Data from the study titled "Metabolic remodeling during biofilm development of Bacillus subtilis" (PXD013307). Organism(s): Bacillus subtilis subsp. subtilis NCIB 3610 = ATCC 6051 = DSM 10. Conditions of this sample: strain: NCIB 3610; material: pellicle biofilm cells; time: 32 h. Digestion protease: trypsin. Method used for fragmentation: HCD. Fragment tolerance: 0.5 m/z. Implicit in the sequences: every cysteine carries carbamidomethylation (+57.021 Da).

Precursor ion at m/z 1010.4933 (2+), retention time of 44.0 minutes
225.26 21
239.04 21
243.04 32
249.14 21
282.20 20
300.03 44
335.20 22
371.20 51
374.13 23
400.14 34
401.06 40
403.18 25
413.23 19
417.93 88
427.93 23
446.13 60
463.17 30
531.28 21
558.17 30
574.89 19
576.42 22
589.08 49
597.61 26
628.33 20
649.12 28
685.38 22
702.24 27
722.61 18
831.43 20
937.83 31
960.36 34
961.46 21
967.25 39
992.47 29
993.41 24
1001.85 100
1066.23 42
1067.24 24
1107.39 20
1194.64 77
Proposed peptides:
* QNGYLSYSFEELTNARK (prob. 0.99)
Chemical formula: C89H134N24O30
Calculated monoisotopic mass: 2018.9698 Da
Mass error: +1.1 ppm
Explained intensity: 51%
Backbone bonds with an ion: 11 of 16
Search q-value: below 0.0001
Source protein: Uncharacterized oxidoreductase YqkF (yqkF, P54569)
Precursor neutral mass: 2018.972 Da
Order not shown by the fragments: Q1-N2, S6-Y7, T13-N14, A15-K17
Annotation:
- 243.04: b2
- 282.20: b3-H2O
- 300.03: b3
- 374.13: y3
- 446.13: b4-NH3
- 463.17: b4
- 558.17: b5-H2O
- 576.42: b5
- 589.08: y5
- 597.61: y10^2
- 685.38: y6-NH3
- 702.24: y6
- 722.61: y12^2
- 831.43: y7
- 960.36: y8
- 961.46: y8 13C
- 1001.85: precursor-H2O^2
- 1107.39: y9
- 1194.64: y10